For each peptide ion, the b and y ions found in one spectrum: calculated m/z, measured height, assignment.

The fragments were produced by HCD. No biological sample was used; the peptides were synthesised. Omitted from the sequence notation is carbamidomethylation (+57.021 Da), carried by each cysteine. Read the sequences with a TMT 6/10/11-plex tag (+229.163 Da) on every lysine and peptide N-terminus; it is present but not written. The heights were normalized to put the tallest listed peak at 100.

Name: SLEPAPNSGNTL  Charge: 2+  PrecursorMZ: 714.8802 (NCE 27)
m/z 233.150 intensité 13 <y2> / m/z 317.202 intensité 1 <b1> / m/z 347.193 intensité 3 <y3> / m/z 430.286 intensité 5 <b2> / m/z 491.246 intensité 4 <y5> / m/z 559.329 intensité 40 <b3> / m/z 656.382 intensité 4 <b4> / m/z 702.342 intensité 27 <y7>
m/z 727.419 intensité 100 <b5> / m/z 870.432 intensité 10 <y9> / m/z 938.514 intensité 17 <b7> / m/z 999.474 intensité 1 <y10> / m/z 1025.547 intensité 10 <b8> / m/z 1082.568 intensité 13 <b9> / m/z 1196.611 intensité 13 <b10>

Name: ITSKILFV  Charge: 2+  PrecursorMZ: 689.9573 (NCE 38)
m/z 265.155 intensité 5 <y2> / m/z 343.254 intensité 26 <b1> / m/z 444.302 intensité 14 <b2> / m/z 444.800 intensité 40 <b4^2> / m/z 501.342 intensité 73 <b5^2> / m/z 531.334 intensité 4 <b3> / m/z 557.884 intensité 100 <b6^2> / m/z 631.418 intensité 46 <b7^2>
m/z 848.581 intensité 4 <y5> / m/z 888.592 intensité 3 <b4> / m/z 935.613 intensité 5 <y6> / m/z 1001.676 intensité 3 <b5> / m/z 1036.660 intensité 17 <y7> / m/z 1114.760 intensité 2 <b6>

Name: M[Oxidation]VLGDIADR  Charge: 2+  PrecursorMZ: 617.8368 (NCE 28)
m/z 175.119 intensité 98 <y1> / m/z 290.146 intensité 2 <y2> / m/z 361.183 intensité 3 <y3> / m/z 377.206 intensité 13 <b1> / m/z 474.267 intensité 100 <y4> / m/z 476.274 intensité 7 <b2> / m/z 646.315 intensité 4 <y6> / m/z 759.400 intensité 4 <y7>
m/z 761.406 intensité 21 <b5> / m/z 858.468 intensité 4 <y8> / m/z 874.491 intensité 3 <b6> / m/z 945.528 intensité 2 <b7> / m/z 1060.555 intensité 9 <b8>

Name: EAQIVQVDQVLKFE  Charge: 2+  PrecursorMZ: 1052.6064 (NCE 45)
m/z 359.213 intensité 69 <b1> / m/z 430.250 intensité 55 <b2> / m/z 558.308 intensité 100 <b3> / m/z 652.387 intensité 11 <y3> / m/z 671.393 intensité 35 <b4> / m/z 765.471 intensité 6 <y4> / m/z 770.461 intensité 17 <b5> / m/z 864.539 intensité 2 <y5>
m/z 898.520 intensité 8 <b6> / m/z 992.598 intensité 1 <y6> / m/z 997.588 intensité 2 <b7> / m/z 1112.615 intensité 4 <b8> / m/z 1240.673 intensité 1 <b9>

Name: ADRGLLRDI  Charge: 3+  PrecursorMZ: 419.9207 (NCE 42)
m/z 132.102 intensité 15 <y1> / m/z 247.129 intensité 6 <y2> / m/z 286.671 intensité 31 <b3^2> / m/z 301.207 intensité 33 <b1> / m/z 315.182 intensité 27 <b4^2> / m/z 371.724 intensité 39 <b5^2> / m/z 403.230 intensité 68 <y3> / m/z 416.234 intensité 100 <b2>
m/z 421.764 intensité 10 <y7^2> / m/z 428.266 intensité 42 <b6^2> / m/z 479.277 intensité 5 <y8^2> / m/z 516.314 intensité 61 <y4> / m/z 563.830 intensité 3 <b8^2> / m/z 629.398 intensité 11 <y5> / m/z 686.420 intensité 27 <y6> / m/z 742.441 intensité 5 <b5>
m/z 855.525 intensité 4 <b6>

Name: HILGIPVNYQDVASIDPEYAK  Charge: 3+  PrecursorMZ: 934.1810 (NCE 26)
m/z 376.276 intensité 31 <y1> / m/z 418.739 intensité 17 <y5^2> / m/z 447.313 intensité 14 <y2> / m/z 476.253 intensité 9 <y6^2> / m/z 480.313 intensité 6 <b2> / m/z 537.337 intensité 8 <b8^2> / m/z 593.397 intensité 10 <b3> / m/z 610.376 intensité 10 <y3>
m/z 618.869 intensité 12 <b9^2> / m/z 650.419 intensité 7 <b4> / m/z 682.898 intensité 12 <b10^2> / m/z 740.411 intensité 73 <b11^2> / m/z 763.503 intensité 83 <b5> / m/z 789.946 intensité 40 <b12^2> / m/z 825.464 intensité 31 <b13^2> / m/z 836.472 intensité 100 <y5>
m/z 868.980 intensité 17 <b14^2> / m/z 951.498 intensité 60 <y6> / m/z 959.624 intensité 9 <b7> / m/z 983.036 intensité 24 <b16^2> / m/z 1019.520 intensité 10 <y16^2> / m/z 1064.583 intensité 23 <y7> / m/z 1073.667 intensité 7 <b8> / m/z 1151.615 intensité 29 <y8>
m/z 1222.652 intensité 24 <y9> / m/z 1236.730 intensité 10 <b9> / m/z 1321.720 intensité 12 <y10> / m/z 1436.747 intensité 8 <y11>

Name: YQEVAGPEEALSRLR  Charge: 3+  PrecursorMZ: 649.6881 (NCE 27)
m/z 175.119 intensité 6 <y1> / m/z 358.232 intensité 7 <y6^2> / m/z 393.234 intensité 2 <b1> / m/z 422.754 intensité 6 <y7^2> / m/z 535.801 intensité 2 <y9^2> / m/z 564.312 intensité 3 <y10^2> / m/z 599.831 intensité 2 <y11^2> / m/z 649.365 intensité 100 <y12^2>
m/z 713.886 intensité 1 <y13^2> / m/z 749.403 intensité 2 <b4> / m/z 777.915 intensité 2 <y14^2> / m/z 820.440 intensité 3 <b5> / m/z 830.431 intensité 1 <b13^2> / m/z 877.462 intensité 3 <b6> / m/z 886.973 intensité 3 <b14^2>

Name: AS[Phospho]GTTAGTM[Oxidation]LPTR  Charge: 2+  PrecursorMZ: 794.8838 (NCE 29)
m/z 175.119 intensité 59 <y1> / m/z 276.167 intensité 7 <y2> / m/z 301.207 intensité 100 <b1> / m/z 373.219 intensité 73 <y3> / m/z 468.206 intensité 67 <b2> / m/z 486.303 intensité 28 <y4> / m/z 525.227 intensité 8 <b3> / m/z 626.275 intensité 8 <b4>
m/z 633.339 intensité 10 <y5> / m/z 734.387 intensité 6 <y6> / m/z 791.408 intensité 20 <y7> / m/z 855.381 intensité 10 <b7> / m/z 862.445 intensité 20 <y8> / m/z 963.493 intensité 20 <y9> / m/z 1064.541 intensité 10 <y10> / m/z 1121.562 intensité 71 <y11>
m/z 1216.548 intensité 11 <b10>

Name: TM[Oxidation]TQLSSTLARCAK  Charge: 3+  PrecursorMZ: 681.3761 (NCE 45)
m/z 331.218 intensité 68 <b1> / m/z 376.276 intensité 100 <y1> / m/z 447.313 intensité 59 <y2> / m/z 474.287 intensité 12 <y6^2> / m/z 478.253 intensité 12 <b2> / m/z 524.810 intensité 14 <y7^2> / m/z 568.326 intensité 16 <y8^2> / m/z 579.301 intensité 10 <b3>
m/z 607.344 intensité 83 <y3> / m/z 611.842 intensité 11 <y9^2> / m/z 668.384 intensité 18 <y10^2> / m/z 707.360 intensité 29 <b4> / m/z 732.414 intensité 56 <y11^2> / m/z 763.445 intensité 7 <y4> / m/z 782.938 intensité 19 <y12^2> / m/z 834.482 intensité 14 <y5>
m/z 947.566 intensité 8 <y6> / m/z 1135.646 intensité 15 <y8> / m/z 1222.677 intensité 44 <y9> / m/z 1335.762 intensité 24 <y10>